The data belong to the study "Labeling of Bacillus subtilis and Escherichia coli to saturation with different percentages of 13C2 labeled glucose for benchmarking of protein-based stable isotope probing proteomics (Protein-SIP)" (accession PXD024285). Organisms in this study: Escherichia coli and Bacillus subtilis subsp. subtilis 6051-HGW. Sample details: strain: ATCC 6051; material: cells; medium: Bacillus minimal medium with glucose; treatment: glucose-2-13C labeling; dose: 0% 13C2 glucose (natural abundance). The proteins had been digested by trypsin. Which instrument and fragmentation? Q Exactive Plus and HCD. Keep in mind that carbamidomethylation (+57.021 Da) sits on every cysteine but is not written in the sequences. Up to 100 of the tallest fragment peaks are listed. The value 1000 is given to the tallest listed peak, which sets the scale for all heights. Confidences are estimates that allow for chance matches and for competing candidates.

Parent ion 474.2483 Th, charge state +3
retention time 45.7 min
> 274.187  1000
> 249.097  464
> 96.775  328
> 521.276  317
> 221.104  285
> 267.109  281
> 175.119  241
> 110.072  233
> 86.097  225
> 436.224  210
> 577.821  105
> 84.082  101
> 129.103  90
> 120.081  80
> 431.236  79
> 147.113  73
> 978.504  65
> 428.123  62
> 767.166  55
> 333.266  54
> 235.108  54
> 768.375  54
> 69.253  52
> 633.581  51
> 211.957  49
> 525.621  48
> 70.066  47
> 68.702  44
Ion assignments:
70.066,imm. P
86.097,imm. L/I
110.072,imm. H
175.119,y1
249.097,b2-H2O
267.109,b2
274.187,y2
431.236,y11^3
436.224,y7^2
521.276,y9^2
577.821,y10^2
Hits:
- EHLGLPNRDDVR [0.90]
Mods: none | Formula: C59H97N21O20 | Intensity explained: 67% | Cleavages seen: 6 of 11 | Protein: Phosphomethylpyrimidine synthase (thiC, P45740) | Protein's organism: Bacillus subtilis | Measured neutral mass: 1419.723 Da | Stretches of unproven order: G4-L5, P6-D10